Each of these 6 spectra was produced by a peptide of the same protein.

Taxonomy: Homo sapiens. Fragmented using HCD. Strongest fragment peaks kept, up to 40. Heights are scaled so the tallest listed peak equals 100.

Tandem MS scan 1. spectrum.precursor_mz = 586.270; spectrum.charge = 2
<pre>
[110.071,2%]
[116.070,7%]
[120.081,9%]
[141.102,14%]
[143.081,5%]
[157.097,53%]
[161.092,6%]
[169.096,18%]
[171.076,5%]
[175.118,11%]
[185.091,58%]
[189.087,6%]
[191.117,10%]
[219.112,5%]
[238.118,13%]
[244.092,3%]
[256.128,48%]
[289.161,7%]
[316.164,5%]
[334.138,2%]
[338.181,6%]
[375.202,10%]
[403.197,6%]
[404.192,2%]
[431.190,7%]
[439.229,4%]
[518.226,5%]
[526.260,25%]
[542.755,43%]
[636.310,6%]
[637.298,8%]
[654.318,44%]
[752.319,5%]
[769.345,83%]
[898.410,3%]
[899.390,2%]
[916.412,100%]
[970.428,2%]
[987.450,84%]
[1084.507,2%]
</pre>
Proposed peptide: SPAFDQSTYR (99%)
Interpreted peaks:
175.118,y1
338.181,y2
439.229,y3
526.260,y4
654.318,y5
769.345,y6
916.412,y7
987.450,y8
1084.507,y9
542.755,y9^2+
185.091,b2
256.128,b3
403.197,b4
518.226,b5
636.310,y5-H2O
637.298,y5-NH3
752.319,y6-NH3
898.410,y7-H2O
899.390,y7-NH3
970.428,y8-NH3
238.118,b3-H2O
157.097,a2
375.202,a4
141.102,internal PA-CO
161.092,internal ST-CO
169.096,internal PA
171.076,internal ST-H2O
189.087,internal ST
191.117,internal AF-CO
219.112,internal AF
244.092,internal DQ
316.164,internal PAF
334.138,internal AFD
431.190,internal PAFD
120.081,imm. F

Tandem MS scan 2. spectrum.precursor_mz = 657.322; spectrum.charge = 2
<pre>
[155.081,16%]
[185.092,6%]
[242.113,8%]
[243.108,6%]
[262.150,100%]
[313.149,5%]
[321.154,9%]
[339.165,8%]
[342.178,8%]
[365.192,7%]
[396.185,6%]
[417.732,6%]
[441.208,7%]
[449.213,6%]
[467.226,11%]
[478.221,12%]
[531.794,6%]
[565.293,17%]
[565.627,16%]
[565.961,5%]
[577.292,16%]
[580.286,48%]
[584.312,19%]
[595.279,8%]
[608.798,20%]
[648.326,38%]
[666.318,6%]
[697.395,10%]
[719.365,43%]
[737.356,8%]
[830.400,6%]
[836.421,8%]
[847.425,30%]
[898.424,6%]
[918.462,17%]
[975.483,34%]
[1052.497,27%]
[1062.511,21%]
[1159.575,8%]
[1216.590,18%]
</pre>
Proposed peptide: PGPSGAQAAVTDSR (99%)
Interpreted peaks:
262.150,y2
478.221,y4
577.292,y5
648.326,y6
719.365,y7
847.425,y8
918.462,y9
975.483,y10
1062.511,y11
1159.575,y12
580.286,y12^2+
1216.590,y13
608.798,y13^2+
155.081,b2
339.165,b4
396.185,b5
467.226,b6
595.279,b7
666.318,b8
737.356,b9
836.421,b10
1052.497,b12
830.400,y8-NH3
321.154,b4-H2O
449.213,b6-H2O
185.092,internal PS
242.113,internal GPS
313.149,internal PSGA
342.178,internal AQAA
441.208,internal PSGAQ

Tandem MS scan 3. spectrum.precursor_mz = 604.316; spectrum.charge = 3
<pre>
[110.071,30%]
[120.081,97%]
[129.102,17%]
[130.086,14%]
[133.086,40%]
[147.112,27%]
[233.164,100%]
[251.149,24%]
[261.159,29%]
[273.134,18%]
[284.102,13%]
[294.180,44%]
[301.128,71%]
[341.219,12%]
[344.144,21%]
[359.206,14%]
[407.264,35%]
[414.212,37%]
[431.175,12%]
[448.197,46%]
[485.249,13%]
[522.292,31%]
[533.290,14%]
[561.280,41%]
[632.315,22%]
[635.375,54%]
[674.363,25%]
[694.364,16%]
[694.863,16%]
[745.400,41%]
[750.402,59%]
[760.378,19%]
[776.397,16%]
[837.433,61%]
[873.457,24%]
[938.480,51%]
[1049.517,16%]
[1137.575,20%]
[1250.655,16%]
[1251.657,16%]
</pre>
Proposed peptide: LFYHLAQTSDLDLFK (99%)
Interpreted peaks:
147.112,y1
294.180,y2
407.264,y3
522.292,y4
635.375,y5
750.402,y6
837.433,y7
938.480,y8
1137.575,y10
1250.655,y11
694.364,y12^2+
261.159,b2
561.280,b4
674.363,b5
745.400,b6
873.457,b7
129.102,y1-H2O
130.086,y1-NH3
1049.517,y9-NH3
233.164,a2
251.149,internal HL
273.134,internal YH-CO
301.128,internal YH
344.144,internal DLD
414.212,internal YHL
431.175,internal SDLD
448.197,internal FYH
485.249,internal YHLA
110.071,imm. H
120.081,imm. F
694.863,y12^2+ M+1
1251.657,y11 M+1

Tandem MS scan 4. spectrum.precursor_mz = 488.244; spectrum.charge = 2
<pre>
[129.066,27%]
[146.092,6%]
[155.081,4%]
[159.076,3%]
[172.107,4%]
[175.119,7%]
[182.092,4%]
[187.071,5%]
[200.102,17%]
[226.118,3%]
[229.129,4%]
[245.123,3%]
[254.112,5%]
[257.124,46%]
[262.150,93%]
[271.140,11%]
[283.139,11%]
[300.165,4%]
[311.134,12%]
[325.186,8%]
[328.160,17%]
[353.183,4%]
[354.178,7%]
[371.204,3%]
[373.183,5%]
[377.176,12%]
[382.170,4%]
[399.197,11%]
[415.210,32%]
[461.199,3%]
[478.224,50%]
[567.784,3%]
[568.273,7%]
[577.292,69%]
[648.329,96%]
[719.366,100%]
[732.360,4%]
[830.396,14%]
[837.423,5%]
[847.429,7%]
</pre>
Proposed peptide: GAQAAVTDSR (99%)
Interpreted peaks:
175.119,y1
262.150,y2
377.176,y3
478.224,y4
577.292,y5
648.329,y6
719.366,y7
847.429,y8
129.066,b2
257.124,b3
328.160,b4
399.197,b5
245.123,y2-NH3
461.199,y4-NH3
830.396,y8-NH3
415.210,y8-H2O^2+
311.134,b4-NH3
382.170,b5-NH3
229.129,a3
300.165,a4
371.204,a5
172.107,internal AQ-CO
200.102,internal AQ
271.140,internal AQA

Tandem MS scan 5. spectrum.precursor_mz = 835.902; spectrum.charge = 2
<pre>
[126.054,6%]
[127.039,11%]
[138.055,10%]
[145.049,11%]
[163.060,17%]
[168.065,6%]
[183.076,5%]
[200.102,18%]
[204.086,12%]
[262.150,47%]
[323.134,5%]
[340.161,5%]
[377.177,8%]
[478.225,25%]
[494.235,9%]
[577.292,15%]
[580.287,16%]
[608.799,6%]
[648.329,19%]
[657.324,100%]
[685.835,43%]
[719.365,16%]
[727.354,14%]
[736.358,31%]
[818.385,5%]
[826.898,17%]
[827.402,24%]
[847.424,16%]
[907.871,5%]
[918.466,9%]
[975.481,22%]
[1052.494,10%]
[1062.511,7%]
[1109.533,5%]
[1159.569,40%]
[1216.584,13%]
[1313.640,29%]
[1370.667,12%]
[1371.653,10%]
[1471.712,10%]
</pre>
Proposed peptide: AQTGPGPSGAQAAVTDSR (99%)
Interpreted peaks:
262.150,y2
377.177,y3
478.225,y4
577.292,y5
648.329,y6
719.365,y7
847.424,y8
918.466,y9
975.481,y10
1062.511,y11
1159.569,y12
580.287,y12^2+
1216.584,y13
608.799,y13^2+
1313.640,y14
657.324,y14^2+
1370.667,y15
685.835,y15^2+
1471.712,y16
736.358,y16^2+
200.102,b2
727.354,y16-H2O^2+
183.076,b2-NH3
340.161,b4-H2O
494.235,b6-H2O
826.898,precursor-H2O^2+
827.402,precursor-H2O^2+ M+1

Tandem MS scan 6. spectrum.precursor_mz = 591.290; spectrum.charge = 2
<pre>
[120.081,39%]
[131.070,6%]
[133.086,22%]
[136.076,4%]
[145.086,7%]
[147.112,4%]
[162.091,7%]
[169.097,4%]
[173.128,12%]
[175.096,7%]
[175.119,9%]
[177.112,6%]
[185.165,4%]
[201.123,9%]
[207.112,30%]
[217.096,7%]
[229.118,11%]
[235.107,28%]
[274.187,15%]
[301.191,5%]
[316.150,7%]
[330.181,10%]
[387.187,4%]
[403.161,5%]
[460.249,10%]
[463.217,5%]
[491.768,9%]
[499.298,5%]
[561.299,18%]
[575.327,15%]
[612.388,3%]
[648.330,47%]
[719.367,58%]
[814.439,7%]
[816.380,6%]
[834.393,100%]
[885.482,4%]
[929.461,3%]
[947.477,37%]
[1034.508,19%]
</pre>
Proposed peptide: FSIDASTGEVR (99%)
Interpreted peaks:
175.119,y1
274.187,y2
460.249,y4
561.299,y5
648.330,y6
719.367,y7
834.393,y8
947.477,y9
1034.508,y10
235.107,b2
463.217,b4
816.380,y8-H2O
929.461,y9-H2O
217.096,b2-H2O
330.181,b3-H2O
207.112,a2
173.128,internal SI-CO
201.123,internal SI
229.118,internal ID
316.150,internal SID
387.187,internal SIDA
120.081,imm. F

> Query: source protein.
Protocadherin alpha-C2 (PCDHAC2, Q9Y5I4).

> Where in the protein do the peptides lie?
SPAFDQSTYR (254-263), FSIDASTGEVR (308-318), LFYHLAQTSDLDLFK (620-634), AQTGPGPSGAQAAVTDSR (813-830), PGPSGAQAAVTDSR (817-830), GAQAAVTDSR (821-830).

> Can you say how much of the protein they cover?
Sequence coverage: 54/1007 residues, 5%.